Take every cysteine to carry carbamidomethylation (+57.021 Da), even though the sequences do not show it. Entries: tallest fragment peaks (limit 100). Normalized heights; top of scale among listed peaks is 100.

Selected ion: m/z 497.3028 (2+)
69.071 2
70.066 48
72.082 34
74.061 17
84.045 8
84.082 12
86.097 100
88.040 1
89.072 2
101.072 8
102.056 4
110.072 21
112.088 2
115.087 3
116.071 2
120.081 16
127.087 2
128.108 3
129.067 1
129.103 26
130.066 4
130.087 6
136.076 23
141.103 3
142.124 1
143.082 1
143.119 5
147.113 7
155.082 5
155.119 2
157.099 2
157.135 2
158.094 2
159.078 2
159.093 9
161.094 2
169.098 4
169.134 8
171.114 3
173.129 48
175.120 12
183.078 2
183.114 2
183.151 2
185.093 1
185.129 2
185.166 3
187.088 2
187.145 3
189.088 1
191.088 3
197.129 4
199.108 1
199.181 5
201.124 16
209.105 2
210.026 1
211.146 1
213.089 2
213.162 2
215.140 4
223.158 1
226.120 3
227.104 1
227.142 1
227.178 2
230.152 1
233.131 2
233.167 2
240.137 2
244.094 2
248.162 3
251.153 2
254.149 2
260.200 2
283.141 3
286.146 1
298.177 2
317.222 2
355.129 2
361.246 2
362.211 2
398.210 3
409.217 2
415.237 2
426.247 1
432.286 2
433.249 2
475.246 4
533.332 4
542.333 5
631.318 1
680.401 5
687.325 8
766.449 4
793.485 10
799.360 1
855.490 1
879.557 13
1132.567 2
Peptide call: TVLFTALTK
Match confidence: almost certain, 99%
Calculated mass: 992.5906 Da | Precursor mass error: +0.4 ppm | Taxon: Streptomyces rimosus | Observed mass: 992.591 Da | Residues whose order the peaks leave open: T1-V2
Peaks accounted for: 72.08 = V immonium; 74.06 = a1; 84.08 = K-17 immonium; 86.10 = L/I immonium; 120.08 = F immonium; 129.10 = y1-18; 130.09 = y1-17; 147.11 = y1; 157.14 = internal-AL-28; 173.13 = a2; 183.11 = b2-18; 185.13 = internal-AL; 185.17 = internal-VL-28; 187.15 = internal-LT-28; 197.13 = internal-LT-18; 201.12 = b2; 213.16 = internal-VL; 215.14 = internal-LT; 230.15 = y2-18; 248.16 = y2; 361.25 = y3; 362.21 = internal-LFT; 432.29 = y4; 433.25 = internal-LFTA; 533.33 = y5; 680.40 = y6; 793.49 = y7

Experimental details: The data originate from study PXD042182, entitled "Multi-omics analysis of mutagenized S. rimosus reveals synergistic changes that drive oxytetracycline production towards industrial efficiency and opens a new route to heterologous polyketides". The sample originates from Streptomyces rimosus subsp. rimosus. Sample conditions: material: cells. Proteolysis was carried out with trypsin. What were the spectra measured on? Q Exactive HF. Multiply charged fragments may be listed at their singly charged m/z, since the data were charge-deconvoluted.